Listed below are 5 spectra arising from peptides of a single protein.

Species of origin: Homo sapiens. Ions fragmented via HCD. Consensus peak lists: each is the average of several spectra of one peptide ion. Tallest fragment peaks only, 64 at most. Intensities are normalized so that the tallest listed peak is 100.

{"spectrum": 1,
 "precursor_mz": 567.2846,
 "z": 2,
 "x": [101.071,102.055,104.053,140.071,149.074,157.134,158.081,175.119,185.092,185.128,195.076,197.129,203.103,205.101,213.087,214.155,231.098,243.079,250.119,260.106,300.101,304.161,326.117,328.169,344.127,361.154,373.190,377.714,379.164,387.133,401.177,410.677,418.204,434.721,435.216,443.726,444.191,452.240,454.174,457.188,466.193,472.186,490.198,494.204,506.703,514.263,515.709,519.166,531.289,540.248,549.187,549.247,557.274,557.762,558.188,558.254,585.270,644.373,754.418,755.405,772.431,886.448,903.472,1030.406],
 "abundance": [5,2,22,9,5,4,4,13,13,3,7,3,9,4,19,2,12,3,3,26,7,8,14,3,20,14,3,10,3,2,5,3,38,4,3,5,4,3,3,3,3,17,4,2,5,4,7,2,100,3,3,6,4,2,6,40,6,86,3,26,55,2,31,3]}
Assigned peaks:
y1: 175.119
y2: 304.161
y3: 418.204
y4: 531.289
y5: 644.373
y6: 772.431
y7: 903.472
y7 2+: 452.240
b2: 231.098
b4: 490.198
y3-NH3: 401.177
y4-NH3: 514.263
y6-H2O: 754.418
y6-NH3: 755.405
y6-H2O 2+: 377.714
y7-NH3: 886.448
y7-NH3 2+: 443.726
b2-H2O: 213.087
b3-H2O: 344.127
b4-H2O: 472.186
b5-H2O: 585.270
a1: 102.055
a2: 203.103
int MQ: 260.106
int TMQ: 361.154
int MQI: 373.190
Q immonium: 101.071
M immonium: 104.053
Matches:
#1 ETMQILNER [confident]

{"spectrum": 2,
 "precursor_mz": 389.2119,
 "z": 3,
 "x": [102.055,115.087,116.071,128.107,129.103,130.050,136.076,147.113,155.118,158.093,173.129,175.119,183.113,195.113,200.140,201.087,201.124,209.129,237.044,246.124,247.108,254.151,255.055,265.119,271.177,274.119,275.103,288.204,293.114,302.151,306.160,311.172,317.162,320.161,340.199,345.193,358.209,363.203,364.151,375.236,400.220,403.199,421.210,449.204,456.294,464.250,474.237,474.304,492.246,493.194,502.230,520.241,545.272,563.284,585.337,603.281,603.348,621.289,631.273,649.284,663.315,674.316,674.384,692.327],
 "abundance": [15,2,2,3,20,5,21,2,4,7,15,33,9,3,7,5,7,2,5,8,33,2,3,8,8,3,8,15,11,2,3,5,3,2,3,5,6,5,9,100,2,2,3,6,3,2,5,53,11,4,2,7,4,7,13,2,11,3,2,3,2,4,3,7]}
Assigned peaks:
y1: 175.119
y2: 288.204
y3: 375.236
y4: 474.304
y5: 603.348
y6: 674.384
b2: 200.140
b3: 363.203
b4: 492.246
b5: 563.284
b6: 692.327
y1-NH3: 158.093
y2-NH3: 271.177
y3-NH3: 358.209
y4-H2O: 456.294
y5-H2O: 585.337
b2-NH3: 183.113
b3-H2O: 345.193
b4-H2O: 474.237
b5-H2O: 545.272
b6-H2O: 674.316
a4: 464.250
int SL-CO: 173.129
int EA: 201.087
int SL: 201.124
int YE-CO: 265.119
int YE-H2O: 275.103
int YE: 293.114
int YEA: 364.151
int KYE-H2O: 403.199
int KYE: 421.210
int YEAE: 493.194
E immonium: 102.055
Y immonium: 136.076
Matches:
#1 AKYEAEVSLR [confident]

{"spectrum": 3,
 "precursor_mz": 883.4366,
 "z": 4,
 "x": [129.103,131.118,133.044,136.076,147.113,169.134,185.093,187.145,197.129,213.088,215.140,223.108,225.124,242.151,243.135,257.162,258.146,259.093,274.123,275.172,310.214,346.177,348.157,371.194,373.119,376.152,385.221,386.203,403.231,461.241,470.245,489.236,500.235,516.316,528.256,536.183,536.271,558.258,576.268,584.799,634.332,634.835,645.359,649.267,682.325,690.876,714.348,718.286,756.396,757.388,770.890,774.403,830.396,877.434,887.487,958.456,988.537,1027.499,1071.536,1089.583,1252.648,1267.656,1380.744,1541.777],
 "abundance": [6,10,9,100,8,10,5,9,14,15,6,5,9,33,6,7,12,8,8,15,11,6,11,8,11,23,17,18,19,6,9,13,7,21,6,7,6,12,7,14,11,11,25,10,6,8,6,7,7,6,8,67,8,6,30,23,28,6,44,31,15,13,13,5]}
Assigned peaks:
y1: 147.113
y2: 275.172
y3: 403.231
y4: 516.316
y5: 645.359
y6: 774.403
y7: 887.487
y8: 988.537
y9: 1089.583
y10: 1252.648
b2: 242.151
b3: 371.194
b4: 500.235
b8: 958.456
b9: 1071.536
b9 2+: 536.271
b10 2+: 584.799
b11: 1267.656
b11 2+: 634.332
b12: 1380.744
b12 2+: 690.876
b13 2+: 770.890
y1-H2O: 129.103
y2-H2O: 257.162
y2-NH3: 258.146
y3-H2O: 385.221
y3-NH3: 386.203
y6-H2O: 756.396
b2-NH3: 225.124
int PV-CO: 169.134
int PD-CO: 185.093
int TI-CO: 187.145
int PV: 197.129
int PD: 213.088
int TI: 215.140
int EL: 243.135
int EE: 259.093
int LC(cam): 274.123
int LPV: 310.214
int C(cam)PD: 373.119
int PDY: 376.152
int PVLC(cam): 470.245
int PDYL: 489.236
int C(cam)PDY: 536.183
int PDYLS: 576.268
int PVLC(cam)PD: 682.325
C(cam) immonium: 133.044
Y immonium: 136.076
b11 2+ M+1: 634.835
y6-H2O M+1: 757.388
Matches:
#1 IQEESNKELPVLC(cam)PDYLSYYTTIEELQQK [confident]

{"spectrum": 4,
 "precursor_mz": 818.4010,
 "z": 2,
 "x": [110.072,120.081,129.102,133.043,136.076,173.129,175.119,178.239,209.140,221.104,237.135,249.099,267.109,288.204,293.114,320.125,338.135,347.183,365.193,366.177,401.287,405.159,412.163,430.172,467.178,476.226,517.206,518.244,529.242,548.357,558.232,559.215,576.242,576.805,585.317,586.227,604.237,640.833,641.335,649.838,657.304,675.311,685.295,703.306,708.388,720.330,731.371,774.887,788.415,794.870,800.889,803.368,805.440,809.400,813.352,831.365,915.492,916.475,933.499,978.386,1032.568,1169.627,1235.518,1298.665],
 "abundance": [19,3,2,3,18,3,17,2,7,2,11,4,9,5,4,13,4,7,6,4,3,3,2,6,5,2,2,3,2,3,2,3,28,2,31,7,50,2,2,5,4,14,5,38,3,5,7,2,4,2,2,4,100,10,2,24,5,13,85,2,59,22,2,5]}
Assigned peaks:
y1: 175.119
y2: 288.204
y3: 401.287
y4: 548.357
y5: 708.388
y6: 805.440
y7: 933.499
y8: 1032.568
y9: 1169.627
y9 2+: 585.317
y10: 1298.665
y10 2+: 649.838
y12 2+: 774.887
b3: 338.135
b4: 467.178
b5: 604.237
b6: 703.306
b7: 831.365
b10: 1235.518
y6-NH3: 788.415
y7-NH3: 916.475
y9-NH3 2+: 576.805
y10-H2O 2+: 640.833
b3-H2O: 320.125
b5-H2O: 586.227
b6-H2O: 685.295
b7-H2O: 813.352
a5: 576.242
a6: 675.311
a7: 803.368
precursor-H2O 2+: 809.400
int HV-CO: 209.140
int HV: 237.135
int EH-H2O: 249.099
int EH: 267.109
int YE: 293.114
int HVQ: 365.193
int EHV: 366.177
int PC(cam)F: 405.159
int YEH-H2O: 412.163
int YEH: 430.172
int SYEH: 517.206
int PC(cam)FI: 518.244
int YEHV: 529.242
H immonium: 110.072
F immonium: 120.081
C(cam) immonium: 133.043
Y immonium: 136.076
y10-H2O 2+ M+1: 641.335
Matches:
#1 SSYEHVQPC(cam)FIIR [confident]

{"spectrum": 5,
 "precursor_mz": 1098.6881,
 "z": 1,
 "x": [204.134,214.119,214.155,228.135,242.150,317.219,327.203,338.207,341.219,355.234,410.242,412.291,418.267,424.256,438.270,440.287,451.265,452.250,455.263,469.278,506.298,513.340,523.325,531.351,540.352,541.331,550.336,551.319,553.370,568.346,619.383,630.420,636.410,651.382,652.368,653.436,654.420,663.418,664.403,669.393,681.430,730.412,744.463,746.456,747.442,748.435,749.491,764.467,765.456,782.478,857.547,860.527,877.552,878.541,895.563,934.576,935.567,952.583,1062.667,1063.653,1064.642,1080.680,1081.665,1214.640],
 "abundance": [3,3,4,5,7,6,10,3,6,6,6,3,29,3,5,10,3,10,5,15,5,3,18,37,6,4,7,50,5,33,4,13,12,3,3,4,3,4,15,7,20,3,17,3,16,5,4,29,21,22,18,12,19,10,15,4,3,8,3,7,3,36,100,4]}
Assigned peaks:
y2: 204.134
y3: 317.219
y4: 418.267
y5: 531.351
y6: 630.420
y7: 744.463
y8: 857.547
b2: 242.150
b3: 355.234
b4: 469.278
b5: 568.346
b6: 681.430
b7: 782.478
b8: 895.563
b9: 952.583
y5-H2O: 513.340
b5-H2O: 550.336
b5-NH3: 551.319
b6-H2O: 663.418
b6-NH3: 664.403
b7-H2O: 764.467
b7-NH3: 765.456
b8-H2O: 877.552
b8-NH3: 878.541
b9-H2O: 934.576
a2: 214.155
a5: 540.352
a6: 653.436
precursor-H2O: 1080.680
precursor-NH3: 1081.665
int NV: 214.119
int LN: 228.135
int LNV: 327.203
int ILN: 341.219
int ILNV: 440.287
b9-H2O M+1: 935.567
Matches:
#1 QILNVLTLGK [confident]

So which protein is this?
Keratin, type I cytoskeletal 39 (KRT39, Q6A163).

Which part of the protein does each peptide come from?
ETMQILNER (98-106), IQEESNKELPVLCPDYLSYYTTIEELQQK (128-156), AKYEAEVSLR (183-192), QILNVLTLGK (204-213), SSYEHVQPCFIIR (475-487).

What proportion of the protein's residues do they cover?
14% of the sequence (71 out of 491 residues).